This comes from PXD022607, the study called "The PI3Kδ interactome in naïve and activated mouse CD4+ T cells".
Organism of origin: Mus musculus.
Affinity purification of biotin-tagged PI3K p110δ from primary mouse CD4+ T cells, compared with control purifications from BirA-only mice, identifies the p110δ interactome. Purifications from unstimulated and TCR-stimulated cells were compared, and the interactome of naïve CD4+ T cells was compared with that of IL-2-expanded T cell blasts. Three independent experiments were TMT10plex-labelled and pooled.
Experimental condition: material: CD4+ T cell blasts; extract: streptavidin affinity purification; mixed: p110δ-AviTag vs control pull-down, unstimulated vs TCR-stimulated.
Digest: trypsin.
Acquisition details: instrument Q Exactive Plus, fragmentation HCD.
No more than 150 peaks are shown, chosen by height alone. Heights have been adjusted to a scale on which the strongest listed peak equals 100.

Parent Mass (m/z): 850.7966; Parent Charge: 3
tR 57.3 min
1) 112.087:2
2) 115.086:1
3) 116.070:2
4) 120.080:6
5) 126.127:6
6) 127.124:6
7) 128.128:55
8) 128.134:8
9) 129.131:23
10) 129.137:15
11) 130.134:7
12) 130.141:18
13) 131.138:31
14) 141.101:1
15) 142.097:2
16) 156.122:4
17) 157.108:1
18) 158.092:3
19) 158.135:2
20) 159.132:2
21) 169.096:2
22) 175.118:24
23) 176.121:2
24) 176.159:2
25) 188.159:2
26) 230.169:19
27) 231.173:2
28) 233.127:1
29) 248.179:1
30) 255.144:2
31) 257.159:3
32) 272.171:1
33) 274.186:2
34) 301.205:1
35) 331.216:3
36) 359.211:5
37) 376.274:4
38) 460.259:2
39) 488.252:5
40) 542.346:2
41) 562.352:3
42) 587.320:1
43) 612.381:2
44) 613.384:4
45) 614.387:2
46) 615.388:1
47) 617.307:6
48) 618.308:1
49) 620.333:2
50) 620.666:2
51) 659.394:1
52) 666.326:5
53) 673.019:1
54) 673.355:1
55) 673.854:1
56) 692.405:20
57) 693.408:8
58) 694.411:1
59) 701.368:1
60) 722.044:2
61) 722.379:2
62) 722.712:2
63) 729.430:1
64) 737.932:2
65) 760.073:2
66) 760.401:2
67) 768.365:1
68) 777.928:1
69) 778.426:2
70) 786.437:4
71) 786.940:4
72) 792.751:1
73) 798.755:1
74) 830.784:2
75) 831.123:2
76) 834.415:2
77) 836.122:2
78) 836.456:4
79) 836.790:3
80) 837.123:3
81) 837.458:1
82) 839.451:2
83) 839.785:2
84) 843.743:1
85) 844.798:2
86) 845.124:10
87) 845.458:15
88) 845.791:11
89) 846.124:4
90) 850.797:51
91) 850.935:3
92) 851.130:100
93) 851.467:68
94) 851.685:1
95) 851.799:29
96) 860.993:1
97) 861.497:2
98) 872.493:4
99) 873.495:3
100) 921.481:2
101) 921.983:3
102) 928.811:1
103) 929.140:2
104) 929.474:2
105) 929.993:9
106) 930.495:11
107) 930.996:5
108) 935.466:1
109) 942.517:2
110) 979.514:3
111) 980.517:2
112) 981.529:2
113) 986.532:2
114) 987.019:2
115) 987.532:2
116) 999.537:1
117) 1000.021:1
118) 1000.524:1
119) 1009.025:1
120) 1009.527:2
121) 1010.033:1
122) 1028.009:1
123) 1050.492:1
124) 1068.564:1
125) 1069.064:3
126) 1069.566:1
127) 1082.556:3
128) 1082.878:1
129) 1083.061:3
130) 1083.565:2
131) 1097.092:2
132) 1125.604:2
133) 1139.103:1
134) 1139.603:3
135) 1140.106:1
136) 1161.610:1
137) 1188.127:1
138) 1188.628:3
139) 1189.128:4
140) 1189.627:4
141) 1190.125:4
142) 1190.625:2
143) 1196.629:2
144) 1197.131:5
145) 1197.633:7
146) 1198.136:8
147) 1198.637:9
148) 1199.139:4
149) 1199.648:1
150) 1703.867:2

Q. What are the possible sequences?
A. {"(tmt)-EEVNEK(tmt)LRDTADGTFLVR": "very strong"}

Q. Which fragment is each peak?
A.
imm(R-NH3) 112.087
imm(F) 120.080
reporter ion 126.127
reporter ion 127.124
reporter ion 128.128
reporter ion 128.134
reporter ion 129.131
reporter ion 129.137
reporter ion 130.134
reporter ion 130.141
reporter ion 131.138
y1-H2O 157.108
y1-NH3 158.092
y1 175.118
y1+i 176.121
whole tag 230.169
whole tag+i 231.173
y2-NH3 257.159
y2 274.186
a1 331.216
b1 359.211
a2 460.259
b2 488.252
b3 587.320
y11-NH3²⁺ 617.307
y6 692.405
y6+i 693.408
y6+2i 694.411
b4 701.368
b9-NH3²⁺ 777.928
b9-NH3²⁺+i 778.426
b9²⁺ 786.437
b9²⁺+i 786.940
p-H2O³⁺ 844.798
p-NH3³⁺ 845.124
p-NH3³⁺+i 845.458
p-NH3³⁺+2i 845.791
p-NH3³⁺+3i 846.124
p³⁺ 850.797
p³⁺+i 851.130
p³⁺+2i 851.467
p³⁺+3i 851.799
y13²⁺ 860.993
y13²⁺+i 861.497
b12-NH3²⁺ 921.481
b12-NH3²⁺+i 921.983
b12²⁺ 929.993
b12²⁺+i 930.495
b12²⁺+2i 930.996
y9 979.514
y9+i 980.517
y9+2i 981.529
b14-H2O²⁺ 1000.021
b14-H2O²⁺+i 1000.524
b14²⁺ 1009.025
b14²⁺+i 1009.527
b14²⁺+2i 1010.033
b15²⁺ 1082.556
b15²⁺+i 1083.061
b15²⁺+2i 1083.565
b16²⁺ 1139.103
b16²⁺+i 1139.603
b16²⁺+2i 1140.106
b17²⁺ 1188.628
b17²⁺+i 1189.128
b17²⁺+2i 1189.627
b17²⁺+3i 1190.125